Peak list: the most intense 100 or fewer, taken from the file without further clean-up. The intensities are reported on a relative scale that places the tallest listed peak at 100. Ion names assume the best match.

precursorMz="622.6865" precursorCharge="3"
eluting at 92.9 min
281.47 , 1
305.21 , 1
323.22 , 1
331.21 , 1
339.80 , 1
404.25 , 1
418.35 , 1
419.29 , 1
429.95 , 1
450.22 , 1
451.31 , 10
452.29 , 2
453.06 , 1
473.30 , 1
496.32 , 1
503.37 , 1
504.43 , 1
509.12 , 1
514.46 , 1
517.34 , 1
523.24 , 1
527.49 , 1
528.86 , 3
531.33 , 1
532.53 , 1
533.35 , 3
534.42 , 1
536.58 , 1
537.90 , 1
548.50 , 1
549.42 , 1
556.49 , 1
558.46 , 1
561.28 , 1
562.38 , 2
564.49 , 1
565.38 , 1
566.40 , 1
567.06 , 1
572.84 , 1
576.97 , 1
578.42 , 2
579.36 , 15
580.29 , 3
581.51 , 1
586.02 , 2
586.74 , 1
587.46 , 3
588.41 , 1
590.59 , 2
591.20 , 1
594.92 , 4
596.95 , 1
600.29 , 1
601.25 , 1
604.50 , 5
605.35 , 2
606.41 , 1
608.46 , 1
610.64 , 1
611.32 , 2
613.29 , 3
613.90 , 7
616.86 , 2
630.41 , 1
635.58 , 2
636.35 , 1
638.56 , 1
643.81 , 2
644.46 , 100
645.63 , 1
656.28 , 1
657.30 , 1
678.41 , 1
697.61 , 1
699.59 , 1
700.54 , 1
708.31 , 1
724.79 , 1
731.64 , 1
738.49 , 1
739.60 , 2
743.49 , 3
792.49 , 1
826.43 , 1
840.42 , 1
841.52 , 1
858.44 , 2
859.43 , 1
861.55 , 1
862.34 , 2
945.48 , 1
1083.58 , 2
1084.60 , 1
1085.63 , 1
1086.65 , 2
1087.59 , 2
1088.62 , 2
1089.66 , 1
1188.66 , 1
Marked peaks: y_1 = 451.31, y_2 = 579.36, b_2 = 533.35, b_4 = 743.49, b_8^2+ = 594.92, b_9^2+ = 644.46, b_3-NH3 = 613.29, b_7-H2O^2+ = 528.86, y_1 iso1 = 452.29, b_2 iso1 = 534.42, y_2 iso1 = 580.29
Match: [TMTpro]-DLPLDSENVQK[TMTpro] (prob. 90%)
Molecular formula: C69[13C]14H138N16[15N]4O27; Theoretical neutral mass: 1865.0391 Da; Error: -0.8 ppm; Intensity explained: 57%; Cleavages seen: 5 of 10; Order taken from the database: D1-L2, P3-L4, D5-N8

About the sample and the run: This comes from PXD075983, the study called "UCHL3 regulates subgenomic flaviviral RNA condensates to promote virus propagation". Taxon: Homo sapiens. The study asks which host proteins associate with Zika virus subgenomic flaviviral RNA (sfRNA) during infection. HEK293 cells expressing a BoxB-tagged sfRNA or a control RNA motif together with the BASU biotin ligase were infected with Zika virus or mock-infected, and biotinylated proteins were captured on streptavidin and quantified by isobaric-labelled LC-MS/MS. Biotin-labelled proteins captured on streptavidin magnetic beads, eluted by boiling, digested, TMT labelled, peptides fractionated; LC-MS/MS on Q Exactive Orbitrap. Sample conditions: strain: HEK293; material: streptavidin pulldown of cell lysate; extract: biotinylated proteins (BASU proximity labelling, streptavidin enrichment); mixed conditions: ZIKV sfRNA-BoxB or control RNA motif, Zika virus or mock infection. Proteins were subjected to digestion with trypsin. Spectra were recorded on Q Exactive HF using CID fragmentation. Fragments were measured at unit resolution, so match them within 0.5 m/z.